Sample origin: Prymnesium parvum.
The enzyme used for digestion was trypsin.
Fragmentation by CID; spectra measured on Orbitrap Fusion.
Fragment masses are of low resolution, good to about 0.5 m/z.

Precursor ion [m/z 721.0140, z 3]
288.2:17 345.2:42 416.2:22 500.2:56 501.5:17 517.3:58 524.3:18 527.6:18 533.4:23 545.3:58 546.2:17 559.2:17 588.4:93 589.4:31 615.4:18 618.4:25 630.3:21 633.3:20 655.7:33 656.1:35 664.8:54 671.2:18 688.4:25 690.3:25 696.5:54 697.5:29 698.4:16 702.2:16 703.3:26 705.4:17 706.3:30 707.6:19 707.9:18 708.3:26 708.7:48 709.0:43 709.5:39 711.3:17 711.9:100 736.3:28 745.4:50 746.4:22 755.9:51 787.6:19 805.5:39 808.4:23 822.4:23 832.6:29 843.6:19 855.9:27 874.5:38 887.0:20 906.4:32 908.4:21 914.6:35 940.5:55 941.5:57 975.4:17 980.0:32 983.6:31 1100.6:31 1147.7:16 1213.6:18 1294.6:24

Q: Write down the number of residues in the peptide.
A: 20 amino acid residues.

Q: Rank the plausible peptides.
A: SDFTTVGELHSIEDAEAALR, 99%

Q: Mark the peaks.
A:
- y2, 288.2
- y5, 559.2
- y6, 630.3
- y7, 745.4
- y8, 874.5
- y14 2+, 755.9
- y15 2+, 805.5
- y16 2+, 855.9
- y17 2+, 906.4
- y18 2+, 980.0
- b7, 708.3
- b13 2+, 709.0
- b6-H2O, 633.3
- b7-H2O, 690.3
- a5, 524.3
- y7 13C, 746.4

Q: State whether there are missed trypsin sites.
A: Missed sites: 0.

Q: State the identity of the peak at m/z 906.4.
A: Assignment for m/z 906.4: y17 2+, i.e. the last 17 residues (TTVGELHSIEDAEAALR), charge 2+.

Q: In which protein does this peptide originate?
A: Calmodulin (AB1Y20_018099, A0AB34JND5), residues 280 to 299.